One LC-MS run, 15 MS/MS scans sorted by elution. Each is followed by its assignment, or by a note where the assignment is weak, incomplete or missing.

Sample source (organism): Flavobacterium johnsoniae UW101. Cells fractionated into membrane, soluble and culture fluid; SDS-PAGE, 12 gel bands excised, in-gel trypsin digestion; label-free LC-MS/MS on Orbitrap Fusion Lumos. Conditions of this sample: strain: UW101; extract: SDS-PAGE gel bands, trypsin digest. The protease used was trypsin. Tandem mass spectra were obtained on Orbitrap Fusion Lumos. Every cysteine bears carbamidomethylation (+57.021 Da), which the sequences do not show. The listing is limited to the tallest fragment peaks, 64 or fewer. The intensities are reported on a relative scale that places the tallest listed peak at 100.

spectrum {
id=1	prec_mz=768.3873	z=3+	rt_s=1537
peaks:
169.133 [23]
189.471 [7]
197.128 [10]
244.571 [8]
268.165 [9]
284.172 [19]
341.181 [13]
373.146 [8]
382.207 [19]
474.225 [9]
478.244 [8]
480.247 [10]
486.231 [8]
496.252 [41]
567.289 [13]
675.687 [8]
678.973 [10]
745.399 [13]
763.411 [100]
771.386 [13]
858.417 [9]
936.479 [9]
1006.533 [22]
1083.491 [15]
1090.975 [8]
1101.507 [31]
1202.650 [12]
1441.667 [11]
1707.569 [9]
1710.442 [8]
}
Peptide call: ENSPEKVDTTPVSGVPVAPDHK, probability 90%
From protein: YD repeat protein (Fjoh_0606, A5FMC0); Neutral mass: 2302.140 Da
Labelled peaks: [(169.133, "int PV-CO"), (197.128, "int PV"), (268.165, "int PVA"), (284.172, "y2"), (341.181, "int PVSG"), (382.207, "y7 2+"), (478.244, "y4-H2O"), (480.247, "int PVAPD"), (496.252, "y4"), (567.289, "y5"), (745.399, "y7-H2O"), (763.411, "y7"), (1006.533, "y10"), (1083.491, "b10-H2O"), (1101.507, "b10"), (1202.650, "y12")]

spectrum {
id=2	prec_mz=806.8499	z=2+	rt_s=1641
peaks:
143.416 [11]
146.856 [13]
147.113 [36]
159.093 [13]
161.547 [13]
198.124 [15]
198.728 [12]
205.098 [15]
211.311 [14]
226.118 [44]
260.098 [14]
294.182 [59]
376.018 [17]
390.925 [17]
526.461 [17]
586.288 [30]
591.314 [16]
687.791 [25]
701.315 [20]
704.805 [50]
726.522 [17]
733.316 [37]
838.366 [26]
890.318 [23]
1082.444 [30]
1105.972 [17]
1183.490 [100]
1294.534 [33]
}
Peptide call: FGPQTDEHDYEFK, probability 99%
From protein: Translation initiation factor IF-3 (Fjoh_0025, A5FP02); Neutral mass: 1611.685 Da
Labelled peaks: [(147.113, "y1"), (198.124, "int PQ-CO"), (205.098, "b2"), (226.118, "int PQ"), (294.182, "y2"), (586.288, "y4"), (701.315, "y5"), (704.805, "y11 2+"), (733.316, "y12 2+"), (1082.444, "y8"), (1183.490, "y9"), (1294.534, "y10-NH3")]

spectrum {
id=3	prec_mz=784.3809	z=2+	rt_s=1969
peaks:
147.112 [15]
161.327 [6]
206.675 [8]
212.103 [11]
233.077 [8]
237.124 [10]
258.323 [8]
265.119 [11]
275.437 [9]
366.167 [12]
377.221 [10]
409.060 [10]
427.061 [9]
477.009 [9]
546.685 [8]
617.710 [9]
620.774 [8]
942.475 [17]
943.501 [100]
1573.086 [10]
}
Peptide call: TYTMQPGGPYPSLR, probability 60% or anything else, probability 40%
Neutral mass: 1566.747 Da
Labelled peaks: [(212.103, "int PGG"), (237.124, "a2"), (265.119, "b2"), (366.167, "b3"), (943.501, "y9")]

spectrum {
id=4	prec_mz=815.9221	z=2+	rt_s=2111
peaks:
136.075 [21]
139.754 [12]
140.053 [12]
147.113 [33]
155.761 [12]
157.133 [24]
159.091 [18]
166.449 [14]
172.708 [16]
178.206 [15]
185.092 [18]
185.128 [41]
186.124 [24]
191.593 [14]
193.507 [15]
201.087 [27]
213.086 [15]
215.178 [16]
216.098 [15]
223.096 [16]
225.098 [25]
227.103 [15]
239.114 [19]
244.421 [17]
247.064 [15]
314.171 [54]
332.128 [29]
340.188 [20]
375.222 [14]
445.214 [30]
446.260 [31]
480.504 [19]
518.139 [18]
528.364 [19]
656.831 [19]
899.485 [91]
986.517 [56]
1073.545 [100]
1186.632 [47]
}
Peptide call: IAEMLSSPEINAEVK, probability 99%
From protein: Amidophosphoribosyltransferase (Fjoh_1130, A5FKV7); Neutral mass: 1629.830 Da
Labelled peaks: [(147.113, "y1"), (157.133, "a2"), (185.092, "int SP"), (185.128, "b2"), (201.087, "int AE"), (227.103, "int PE"), (314.171, "b3"), (332.128, "int AEM"), (340.188, "int PEI"), (375.222, "y3"), (445.214, "b4"), (446.260, "y4"), (899.485, "y8"), (986.517, "y9"), (1073.545, "y10"), (1186.632, "y11")]

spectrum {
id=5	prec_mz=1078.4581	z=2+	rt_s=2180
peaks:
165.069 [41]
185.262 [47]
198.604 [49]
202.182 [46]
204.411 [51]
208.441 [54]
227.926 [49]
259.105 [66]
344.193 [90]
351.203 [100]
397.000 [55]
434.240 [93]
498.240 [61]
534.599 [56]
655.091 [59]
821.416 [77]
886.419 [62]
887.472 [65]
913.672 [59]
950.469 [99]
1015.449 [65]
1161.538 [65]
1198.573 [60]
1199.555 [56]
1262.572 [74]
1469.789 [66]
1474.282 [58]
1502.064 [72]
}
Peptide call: GSNLDYDETFETNATM(ox)FGK, probability 90%
From protein: Periplasmic beta-glucosidase (Fjoh_3521, A5FE32); Neutral mass: 2154.902 Da
Labelled peaks: [(259.105, "b3"), (351.203, "y3"), (434.240, "y4-CH4SO"), (498.240, "y4"), (821.416, "y8-CH4SO"), (1161.538, "y10"), (1198.573, "y11-CH4SO"), (1262.572, "y11")]

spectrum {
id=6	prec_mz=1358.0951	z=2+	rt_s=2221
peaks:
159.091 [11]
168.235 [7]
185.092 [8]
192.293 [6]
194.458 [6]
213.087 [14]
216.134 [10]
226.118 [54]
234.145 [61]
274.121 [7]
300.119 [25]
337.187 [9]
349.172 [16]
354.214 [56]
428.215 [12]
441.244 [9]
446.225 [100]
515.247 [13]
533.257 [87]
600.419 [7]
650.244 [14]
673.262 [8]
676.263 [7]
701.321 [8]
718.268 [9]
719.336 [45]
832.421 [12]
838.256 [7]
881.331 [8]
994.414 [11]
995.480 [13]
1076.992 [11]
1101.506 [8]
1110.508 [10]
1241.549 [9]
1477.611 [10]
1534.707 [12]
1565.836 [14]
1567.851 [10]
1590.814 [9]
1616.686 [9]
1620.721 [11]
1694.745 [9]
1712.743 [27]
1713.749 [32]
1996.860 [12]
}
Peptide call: GENFDSPQKPFGGDEDYIWSPDSK, probability 90%
From protein: Peptidase S9, prolyl oligopeptidase active site domain protein (Fjoh_0636, A5FM97); Neutral mass: 2714.176 Da
Labelled peaks: [(159.091, "imm. W"), (185.092, "int SP"), (213.087, "int PD"), (216.134, "y2-H2O"), (226.118, "int PQ"), (234.145, "y2"), (274.121, "int WS"), (300.119, "int DSP"), (349.172, "y3"), (354.214, "int PQK"), (428.215, "y4-H2O"), (441.244, "int SPQK"), (446.225, "y4"), (515.247, "y5-H2O"), (533.257, "y5"), (650.244, "b6"), (701.321, "y6-H2O"), (719.336, "y6"), (832.421, "y7"), (995.480, "y8"), (1076.992, "y19 2+"), (1110.508, "y9"), (1694.745, "y15-H2O"), (1712.743, "y15"), (1713.749, "y15 isotope"), (1996.860, "b18")]

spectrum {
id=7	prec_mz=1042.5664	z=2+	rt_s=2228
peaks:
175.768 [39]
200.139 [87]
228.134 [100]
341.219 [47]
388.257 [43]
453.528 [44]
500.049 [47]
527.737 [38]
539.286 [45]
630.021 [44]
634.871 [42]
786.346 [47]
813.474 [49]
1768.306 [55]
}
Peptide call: NIISELEKTENPQSIAVAK, probability 60% or anything else, probability 40%
Neutral mass: 2083.118 Da
Labelled peaks: [(200.139, "a2"), (228.134, "b2"), (341.219, "b3"), (388.257, "y4"), (539.286, "b5-H2O"), (813.474, "y8")]

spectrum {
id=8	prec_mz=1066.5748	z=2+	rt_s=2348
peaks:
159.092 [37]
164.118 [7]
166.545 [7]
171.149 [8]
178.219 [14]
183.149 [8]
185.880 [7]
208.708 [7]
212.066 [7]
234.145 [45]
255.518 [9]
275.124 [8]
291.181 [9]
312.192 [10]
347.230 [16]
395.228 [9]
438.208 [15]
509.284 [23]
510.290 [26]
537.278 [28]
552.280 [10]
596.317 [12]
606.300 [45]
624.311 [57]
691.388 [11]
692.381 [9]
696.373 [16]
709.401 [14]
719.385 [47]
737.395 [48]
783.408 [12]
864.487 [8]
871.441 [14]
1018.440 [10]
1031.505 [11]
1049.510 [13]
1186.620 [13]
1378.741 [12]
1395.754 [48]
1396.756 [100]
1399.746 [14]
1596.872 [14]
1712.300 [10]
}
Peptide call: VVGSGHSIPITTISSWYLSK, probability 90%
From protein: YD repeat protein (Fjoh_2667, A5FDH9); Neutral mass: 2131.135 Da
Labelled peaks: [(159.092, "imm. W"), (171.149, "a2"), (234.145, "y2"), (312.192, "int PIT"), (347.230, "y3"), (509.284, "a6"), (510.290, "y4"), (537.278, "b6"), (596.317, "a7"), (606.300, "b7-H2O"), (624.311, "b7"), (696.373, "y5"), (709.401, "a8"), (719.385, "b8-H2O"), (737.395, "b8"), (783.408, "y6"), (1395.754, "y12")]

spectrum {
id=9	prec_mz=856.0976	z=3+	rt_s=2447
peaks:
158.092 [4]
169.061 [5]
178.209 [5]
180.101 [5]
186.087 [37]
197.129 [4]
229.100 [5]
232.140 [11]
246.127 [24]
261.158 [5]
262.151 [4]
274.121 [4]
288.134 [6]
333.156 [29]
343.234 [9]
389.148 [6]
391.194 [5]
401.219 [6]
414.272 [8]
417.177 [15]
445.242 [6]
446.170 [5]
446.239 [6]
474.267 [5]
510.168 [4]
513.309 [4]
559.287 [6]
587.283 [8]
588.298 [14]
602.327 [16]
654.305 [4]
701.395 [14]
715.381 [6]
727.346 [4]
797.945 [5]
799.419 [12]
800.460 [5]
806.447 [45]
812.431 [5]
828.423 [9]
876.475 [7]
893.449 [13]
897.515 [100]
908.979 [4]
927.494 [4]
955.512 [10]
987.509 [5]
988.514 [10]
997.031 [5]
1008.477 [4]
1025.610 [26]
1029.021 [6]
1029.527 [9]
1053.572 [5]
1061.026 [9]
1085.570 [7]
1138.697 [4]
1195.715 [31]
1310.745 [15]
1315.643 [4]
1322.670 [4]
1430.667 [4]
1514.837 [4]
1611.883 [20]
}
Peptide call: ANFLM(ox)GTGM(ox)PGFDGIKPVVGAIEGR, probability 99%
From protein: Candidate beta-glucosidase Glycoside hydrolase family 3 (Fjoh_3392, A5FEF5); Neutral mass: 2565.271 Da
Labelled peaks: [(158.092, "a2"), (169.061, "b2-NH3"), (186.087, "b2"), (197.129, "int PV"), (232.140, "y2"), (261.158, "int FL"), (333.156, "b3"), (417.177, "int PGFD"), (446.239, "b4"), (474.267, "y4"), (513.309, "y10 2+"), (587.283, "int PGFDGI"), (602.327, "y6"), (701.395, "y7"), (800.460, "y8"), (806.447, "y16 2+"), (897.515, "y9"), (955.512, "y20-CH4SO 2+"), (987.509, "y20 2+"), (1025.610, "y10"), (1061.026, "y21 2+"), (1138.697, "y11"), (1195.715, "y12"), (1310.745, "y13"), (1514.837, "y15"), (1611.883, "y16")]

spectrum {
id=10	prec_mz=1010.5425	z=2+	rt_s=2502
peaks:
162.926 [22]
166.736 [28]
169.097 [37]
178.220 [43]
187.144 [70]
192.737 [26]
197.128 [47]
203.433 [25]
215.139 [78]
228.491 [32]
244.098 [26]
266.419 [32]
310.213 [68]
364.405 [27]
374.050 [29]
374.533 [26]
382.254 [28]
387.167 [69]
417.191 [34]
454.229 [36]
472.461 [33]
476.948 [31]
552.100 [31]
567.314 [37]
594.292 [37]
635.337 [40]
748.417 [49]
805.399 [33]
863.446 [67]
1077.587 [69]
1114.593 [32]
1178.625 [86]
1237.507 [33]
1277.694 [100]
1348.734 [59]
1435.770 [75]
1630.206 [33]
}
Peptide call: ITIADASAVTTLDLSNSSIK, probability 90%
From protein: Secretion system C-terminal sorting domain-containing protein (Fjoh_1188, A5FKP5); Neutral mass: 2019.070 Da
Labelled peaks: [(187.144, "a2"), (197.128, "b2-H2O"), (215.139, "b2"), (310.213, "b3-H2O"), (567.314, "b6-H2O"), (635.337, "y6"), (748.417, "y7"), (863.446, "y8"), (1077.587, "y10"), (1178.625, "y11"), (1277.694, "y12"), (1348.734, "y13"), (1435.770, "y14")]

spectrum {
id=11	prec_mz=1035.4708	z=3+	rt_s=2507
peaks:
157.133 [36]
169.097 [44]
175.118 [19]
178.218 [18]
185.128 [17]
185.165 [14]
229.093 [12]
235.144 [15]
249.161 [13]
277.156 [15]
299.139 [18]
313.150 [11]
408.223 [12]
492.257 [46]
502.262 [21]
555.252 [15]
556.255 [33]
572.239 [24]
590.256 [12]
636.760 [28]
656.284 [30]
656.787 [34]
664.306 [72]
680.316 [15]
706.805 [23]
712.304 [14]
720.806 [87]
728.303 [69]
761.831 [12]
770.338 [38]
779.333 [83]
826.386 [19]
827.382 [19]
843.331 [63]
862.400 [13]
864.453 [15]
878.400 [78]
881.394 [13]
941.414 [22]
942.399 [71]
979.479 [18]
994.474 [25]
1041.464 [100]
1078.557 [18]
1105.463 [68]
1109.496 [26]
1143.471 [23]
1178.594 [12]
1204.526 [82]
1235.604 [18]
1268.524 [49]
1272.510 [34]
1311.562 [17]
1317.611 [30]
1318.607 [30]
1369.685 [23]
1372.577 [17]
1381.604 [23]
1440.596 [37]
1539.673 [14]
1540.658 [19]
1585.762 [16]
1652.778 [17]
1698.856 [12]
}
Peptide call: AIPAPYNHSNIDSDEVLYYVDGDFM(ox)SR, probability 90%
From protein: Homogentisate 1,2-dioxygenase (Fjoh_0728, A5FM05); Neutral mass: 3103.391 Da
Labelled peaks: [(157.133, "a2"), (175.118, "y1"), (185.128, "b2"), (492.257, "y4-CH4SO"), (556.255, "y4"), (664.306, "y6-CH4SO"), (680.316, "int PAPYNH"), (728.303, "y6"), (779.333, "y7-CH4SO"), (843.331, "y7"), (862.400, "b16 2+"), (878.400, "y8-CH4SO"), (942.399, "y8"), (1041.464, "y9-CH4SO"), (1105.463, "y9"), (1178.594, "b11"), (1204.526, "y10-CH4SO"), (1268.524, "y10"), (1317.611, "y11-CH4SO"), (1318.607, "y11-CH4SO isotope"), (1381.604, "y11")]

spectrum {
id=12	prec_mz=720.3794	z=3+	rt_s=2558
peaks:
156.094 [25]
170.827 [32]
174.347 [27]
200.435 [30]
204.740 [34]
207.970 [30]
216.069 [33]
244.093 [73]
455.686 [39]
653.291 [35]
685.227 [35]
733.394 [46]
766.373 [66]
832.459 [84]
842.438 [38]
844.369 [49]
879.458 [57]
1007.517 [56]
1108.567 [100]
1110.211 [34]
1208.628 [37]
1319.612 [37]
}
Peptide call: NEVKEEDLKEIVDVLMQK, probability 60% or anything else, probability 40%
Neutral mass: 2158.116 Da
Labelled peaks: [(244.093, "b2"), (733.394, "y6"), (832.459, "y7"), (844.369, "b7")]
Probable second peptide in the scan: YGITQLIFDESR/2 at m/z 721.37, with y5 653.291, y6 766.373, y7 879.458, y8 1007.517, y9 1108.567

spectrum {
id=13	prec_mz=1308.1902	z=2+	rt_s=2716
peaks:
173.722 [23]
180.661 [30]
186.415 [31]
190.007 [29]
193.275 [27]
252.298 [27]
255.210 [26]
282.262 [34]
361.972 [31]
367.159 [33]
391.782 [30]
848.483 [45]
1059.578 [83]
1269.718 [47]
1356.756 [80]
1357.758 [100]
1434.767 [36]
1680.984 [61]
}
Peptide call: VSYVDSNGNPLISPLPNPYTNIIK, probability 60% or anything else, probability 40%
Neutral mass: 2614.366 Da
Labelled peaks: [(848.483, "y7"), (1059.578, "y9"), (1269.718, "y11"), (1356.756, "y12"), (1357.758, "y12 isotope")]

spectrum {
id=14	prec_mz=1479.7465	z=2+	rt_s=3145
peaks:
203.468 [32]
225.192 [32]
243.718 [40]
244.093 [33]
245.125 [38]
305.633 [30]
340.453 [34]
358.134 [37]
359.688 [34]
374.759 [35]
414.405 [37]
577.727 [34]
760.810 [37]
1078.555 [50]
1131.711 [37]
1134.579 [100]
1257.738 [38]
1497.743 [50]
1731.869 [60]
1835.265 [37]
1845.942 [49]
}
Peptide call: NENLLAEGATTIAYSYIGPELTEAVYR, probability 60% or anything else, probability 40%
Neutral mass: 2957.478 Da
Labelled peaks: [(244.093, "b2"), (358.134, "b3"), (1134.579, "y10"), (1497.743, "y13"), (1731.869, "y15")]

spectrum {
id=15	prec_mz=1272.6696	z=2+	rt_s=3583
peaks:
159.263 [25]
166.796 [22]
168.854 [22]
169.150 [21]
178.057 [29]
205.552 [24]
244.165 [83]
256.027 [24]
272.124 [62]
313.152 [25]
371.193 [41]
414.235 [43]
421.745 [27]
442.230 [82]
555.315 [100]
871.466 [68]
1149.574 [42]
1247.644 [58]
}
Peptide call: DGVVALVSDITNIVNYGNQNTIPK, probability 90%
From protein: Uncharacterized protein (Fjoh_2051, A5FI91); Neutral mass: 2543.325 Da
Labelled peaks: [(244.165, "y2"), (272.124, "b3"), (371.193, "b4"), (414.235, "a5"), (442.230, "b5"), (555.315, "b6"), (871.466, "y8"), (1247.644, "y11")]